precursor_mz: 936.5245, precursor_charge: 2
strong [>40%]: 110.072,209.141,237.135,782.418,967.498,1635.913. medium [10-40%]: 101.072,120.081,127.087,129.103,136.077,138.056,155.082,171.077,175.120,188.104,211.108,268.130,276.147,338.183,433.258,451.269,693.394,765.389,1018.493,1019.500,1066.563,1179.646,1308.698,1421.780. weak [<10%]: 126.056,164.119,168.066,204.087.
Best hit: HVTIIELVGQPPQEVGR (99%)
PTMs: none | Elemental formula: C83H138N24O25 | Calculated monoisotopic mass: 1871.0265 Da | Error: +4.2 ppm | Explained intensity: 69% | Cleavages seen: 9 of 16 | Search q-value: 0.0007 | From protein: Sushi repeat-containing protein SRPX2 (SRPX2, O60687) | Organism: Homo sapiens | Measured neutral mass: 1871.034 Da | Order not fixed by the main ion series: H1-V2, G9-Q10, P11-G16
Marked peaks:
237.135	b2
209.141	a2
110.072	immonium H
782.418	y7
1635.913	y15
967.498	y9
1421.780	y13
1308.698	y12
175.120	y1
338.183	b3
765.389	y7-NH3
1066.563	y10
1179.646	y11
451.269	b4
433.258	b4-H2O
693.394	b6
101.072	immonium Q

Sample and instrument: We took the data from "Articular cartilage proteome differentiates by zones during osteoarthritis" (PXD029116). Material from Homo sapiens was analysed. Experimental condition: material: articular cartilage; extract: superficial zone. Enzyme: trypsin. The data come from Q Exactive.